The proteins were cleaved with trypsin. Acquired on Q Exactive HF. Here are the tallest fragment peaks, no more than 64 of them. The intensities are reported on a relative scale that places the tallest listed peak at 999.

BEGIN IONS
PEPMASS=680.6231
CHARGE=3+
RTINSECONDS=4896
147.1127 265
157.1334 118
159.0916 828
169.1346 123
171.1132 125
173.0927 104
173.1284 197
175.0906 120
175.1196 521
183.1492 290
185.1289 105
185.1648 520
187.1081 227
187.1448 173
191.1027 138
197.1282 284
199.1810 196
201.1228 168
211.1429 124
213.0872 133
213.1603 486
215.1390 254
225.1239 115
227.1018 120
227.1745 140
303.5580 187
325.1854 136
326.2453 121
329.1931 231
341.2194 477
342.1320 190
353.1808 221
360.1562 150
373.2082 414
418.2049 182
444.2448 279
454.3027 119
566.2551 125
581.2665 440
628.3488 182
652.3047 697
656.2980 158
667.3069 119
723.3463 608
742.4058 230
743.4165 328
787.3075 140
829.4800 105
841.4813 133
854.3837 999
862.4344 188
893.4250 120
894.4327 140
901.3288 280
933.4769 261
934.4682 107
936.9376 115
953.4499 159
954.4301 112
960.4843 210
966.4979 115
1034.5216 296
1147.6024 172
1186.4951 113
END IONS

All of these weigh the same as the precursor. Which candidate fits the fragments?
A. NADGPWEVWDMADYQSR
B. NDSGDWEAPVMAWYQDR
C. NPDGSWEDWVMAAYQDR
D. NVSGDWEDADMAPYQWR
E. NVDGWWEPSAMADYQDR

C
Count of matched b and y ions: 1 for A, 3 for B, 9 for C, 1 for D and 3 for E.

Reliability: secure
Peak labels:
immonium W 159.0916
y_1 175.1196
y_3 418.2049
y_4 581.2665
y_5 652.3047
y_6 723.3463
y_7 854.3837
b_8 901.3288
y_8 953.4499
b_10 1186.4951
Probable second peptide in the scan: LVITASFGIEPGR [z=2] - b_2 213.1603, b_3 326.2453, y_3 329.1931, y_9 933.4769, y_10 1034.5216